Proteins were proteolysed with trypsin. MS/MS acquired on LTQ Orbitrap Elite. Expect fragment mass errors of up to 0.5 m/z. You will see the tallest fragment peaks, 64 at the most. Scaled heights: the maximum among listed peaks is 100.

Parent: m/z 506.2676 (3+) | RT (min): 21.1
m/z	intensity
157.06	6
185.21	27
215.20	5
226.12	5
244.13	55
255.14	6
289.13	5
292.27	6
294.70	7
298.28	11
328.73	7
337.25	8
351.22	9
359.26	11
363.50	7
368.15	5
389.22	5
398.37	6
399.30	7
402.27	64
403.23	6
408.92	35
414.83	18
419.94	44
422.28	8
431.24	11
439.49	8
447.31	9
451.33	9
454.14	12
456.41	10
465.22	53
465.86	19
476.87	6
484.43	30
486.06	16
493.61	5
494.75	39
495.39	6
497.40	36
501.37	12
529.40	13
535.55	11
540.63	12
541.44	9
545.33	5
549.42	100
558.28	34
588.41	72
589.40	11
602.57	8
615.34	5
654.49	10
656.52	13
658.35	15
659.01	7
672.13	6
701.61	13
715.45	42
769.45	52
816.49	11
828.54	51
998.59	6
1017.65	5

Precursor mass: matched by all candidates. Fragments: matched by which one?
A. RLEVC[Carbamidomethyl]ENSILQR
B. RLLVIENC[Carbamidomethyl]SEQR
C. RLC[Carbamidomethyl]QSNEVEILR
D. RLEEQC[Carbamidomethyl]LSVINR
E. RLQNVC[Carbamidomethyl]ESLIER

It is D, RLEEQC[Carbamidomethyl]LSVINR. Matched fragment ions of the b and y series: 6 for A, 4 for B, 4 for C, 17 for D and 3 for E.

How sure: confident
Annotation: b9-H2O++ = 549.42 | y5 = 588.41 | y3 = 402.27 | b7++ = 465.22 | b6++ = 408.92 | b9++ = 558.28 | y6 = 701.61 | b5 = 656.52 | y4 = 501.37 | y7++ = 431.24 | y5 isotope = 589.40 | b6 = 816.49 | b7-H2O++ = 456.41 | y6++ = 351.22 | y7-H2O++ = 422.28 | b3 = 399.30 | b5++ = 328.73 | y5++ = 294.70 | b8-H2O = 998.59 | y8++ = 495.39 | y3 isotope = 403.23 | y2 = 289.13